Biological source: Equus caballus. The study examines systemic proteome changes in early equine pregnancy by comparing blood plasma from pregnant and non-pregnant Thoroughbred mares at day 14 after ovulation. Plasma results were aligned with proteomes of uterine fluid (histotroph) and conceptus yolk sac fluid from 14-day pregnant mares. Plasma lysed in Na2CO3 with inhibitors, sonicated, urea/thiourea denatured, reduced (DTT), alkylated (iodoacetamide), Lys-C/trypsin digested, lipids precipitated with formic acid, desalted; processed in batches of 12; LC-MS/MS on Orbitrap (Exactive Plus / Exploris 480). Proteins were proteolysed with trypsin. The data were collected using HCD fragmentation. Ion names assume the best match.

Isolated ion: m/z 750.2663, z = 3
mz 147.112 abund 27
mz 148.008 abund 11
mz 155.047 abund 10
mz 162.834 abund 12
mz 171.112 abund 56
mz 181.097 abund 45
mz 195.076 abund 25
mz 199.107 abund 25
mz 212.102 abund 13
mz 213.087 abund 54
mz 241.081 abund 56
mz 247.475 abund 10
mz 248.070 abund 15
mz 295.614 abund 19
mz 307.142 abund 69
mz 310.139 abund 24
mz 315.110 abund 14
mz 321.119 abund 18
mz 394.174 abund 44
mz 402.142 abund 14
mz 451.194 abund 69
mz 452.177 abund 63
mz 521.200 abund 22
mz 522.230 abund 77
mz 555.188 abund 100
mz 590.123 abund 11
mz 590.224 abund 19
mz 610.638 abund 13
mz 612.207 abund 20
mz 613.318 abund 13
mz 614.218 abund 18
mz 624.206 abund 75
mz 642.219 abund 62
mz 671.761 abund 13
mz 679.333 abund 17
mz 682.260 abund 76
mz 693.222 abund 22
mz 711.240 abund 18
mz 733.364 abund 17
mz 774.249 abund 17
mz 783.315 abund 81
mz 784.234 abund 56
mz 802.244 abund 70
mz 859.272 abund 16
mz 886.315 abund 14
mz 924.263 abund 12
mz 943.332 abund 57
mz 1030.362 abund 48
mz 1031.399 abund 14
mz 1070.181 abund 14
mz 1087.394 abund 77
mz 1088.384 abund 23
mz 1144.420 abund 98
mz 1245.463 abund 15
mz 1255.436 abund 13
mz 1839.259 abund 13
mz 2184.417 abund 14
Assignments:
- 1144.420: y11
- 783.315: y7
- 522.230: y5
- 1087.394: y10
- 682.260: y6
- 451.194: y4
- 307.142: y2
- 943.332: y8
- 1030.362: y9
- 394.174: y3
- 147.112: y1
- 1245.463: y12
- 671.761: y13^2
ID: [+42.0106]-MDPNC[+57.0215]SC[+57.0215]PTGGSC[+57.0215]TC[+57.0215]AGSC[+57.0215]K (99%)
PTMs: acetylation on the N-terminus, carbamidomethylation on C5, carbamidomethylation on C7, carbamidomethylation on C13, carbamidomethylation on C15 and carbamidomethylation on C19
Formula: C82H133N27O35S6
Explained intensity: 39%
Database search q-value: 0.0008